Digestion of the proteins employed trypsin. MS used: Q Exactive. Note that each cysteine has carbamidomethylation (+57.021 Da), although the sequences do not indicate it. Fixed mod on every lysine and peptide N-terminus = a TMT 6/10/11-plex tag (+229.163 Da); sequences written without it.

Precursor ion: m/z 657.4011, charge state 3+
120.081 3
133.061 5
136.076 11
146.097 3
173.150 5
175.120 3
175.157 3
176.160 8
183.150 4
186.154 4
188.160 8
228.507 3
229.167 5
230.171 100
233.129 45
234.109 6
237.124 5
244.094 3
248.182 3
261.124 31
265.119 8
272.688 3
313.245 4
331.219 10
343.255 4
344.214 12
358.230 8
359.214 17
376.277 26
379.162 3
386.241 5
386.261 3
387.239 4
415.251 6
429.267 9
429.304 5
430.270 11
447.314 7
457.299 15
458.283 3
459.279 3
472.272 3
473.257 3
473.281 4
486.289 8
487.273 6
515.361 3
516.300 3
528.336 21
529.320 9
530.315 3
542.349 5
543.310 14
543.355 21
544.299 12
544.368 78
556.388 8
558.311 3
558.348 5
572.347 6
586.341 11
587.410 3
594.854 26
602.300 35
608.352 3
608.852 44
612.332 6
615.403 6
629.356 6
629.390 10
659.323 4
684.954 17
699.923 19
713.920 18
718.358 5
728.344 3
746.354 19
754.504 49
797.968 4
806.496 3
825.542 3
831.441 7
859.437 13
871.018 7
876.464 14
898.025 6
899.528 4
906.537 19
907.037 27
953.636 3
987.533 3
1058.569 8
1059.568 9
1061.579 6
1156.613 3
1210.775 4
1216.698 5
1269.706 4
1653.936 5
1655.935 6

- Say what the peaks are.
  [(376.28, "y1 +K"), (447.31, "y2 +A"), (544.37, "y3 +P"), (272.69, "y3²⁺"), (754.50, "y5 +PL"), (556.39, "y6²⁺ +K"), (684.95, "y9²⁺ +GSL"), (806.50, "y11²⁺ +QD"), (359.21, "b1 +E"), (487.27, "b2 +Q"), (602.30, "b3 +D"), (659.32, "b4 +G"), (746.35, "b5 +S"), (859.44, "b6 +L"), (1216.70, "b7 +K"), (608.85, "b7²⁺"), (713.92, "b9²⁺ +PL"), (797.97, "b11²⁺ +PA"), (429.30, "y2-H2O"), (728.34, "b5-H2O"), (331.22, "a1"), (459.28, "a2"), (718.36, "a5"), (831.44, "a6"), (615.40, "internal GSLK"), (230.17, "intact tag")]

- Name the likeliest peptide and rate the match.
  * EQDGSLKPLPAK, probability 0.99